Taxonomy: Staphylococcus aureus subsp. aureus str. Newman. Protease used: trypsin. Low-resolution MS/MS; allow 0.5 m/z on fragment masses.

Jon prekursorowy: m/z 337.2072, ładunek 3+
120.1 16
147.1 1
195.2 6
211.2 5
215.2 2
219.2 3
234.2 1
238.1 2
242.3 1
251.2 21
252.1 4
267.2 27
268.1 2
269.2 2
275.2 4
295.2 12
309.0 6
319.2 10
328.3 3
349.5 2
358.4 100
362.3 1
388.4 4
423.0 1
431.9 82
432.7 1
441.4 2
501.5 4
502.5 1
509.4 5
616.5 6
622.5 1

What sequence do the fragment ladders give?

Given a precursor m/z of 337.2072 and a charge of 3+, the neutral mass equals 1008.600 Da.

y ions read from the C-terminal end; the starting point is water plus a proton (19.018):
y2 275.2: +256.2 = possibly K/Q + K/Q
y3 388.4: +113.2 = L/I
y4 501.5: +113.1 = L/I
y5 616.5: +115.0 = D
From: last y ion; to: whole peptide (MH+); difference: 393.1 = unidentified residues

Start at 1.007 (a proton) and follow the b series from the N-terminus:
b2 295.2: +294.2 = a gap that could be F + F, or F + M(+15.99), or M + Y, or M(+15.99) + M(+15.99)
b4 509.4: +214.2 = a gap that could be D + V, or L/I + T

Joining the ladders at b 295.2 and y 616.5: 98.9 = V

Together the steps give (294.2 Da)VDLL(256.2 Da), with each open stretch written as its mass. L is written for L/I.

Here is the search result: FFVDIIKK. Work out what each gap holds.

294.2: FF, 294.137 by calculation
256.2: KK, 256.190 by calculation
Peptide mass: 1008.601 Da (calculated).

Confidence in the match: 0.99
Matched peaks: 358.4: y6^2+, 431.9: y7^2+, 267.2: a2, 251.2: y4^2+, 120.1: immonium F, 295.2: b2, 309.0: y5^2+, 616.5: y5, 509.4: b4, 275.2: y2, 388.4: y3, 501.5: y4, 502.5: y4 13C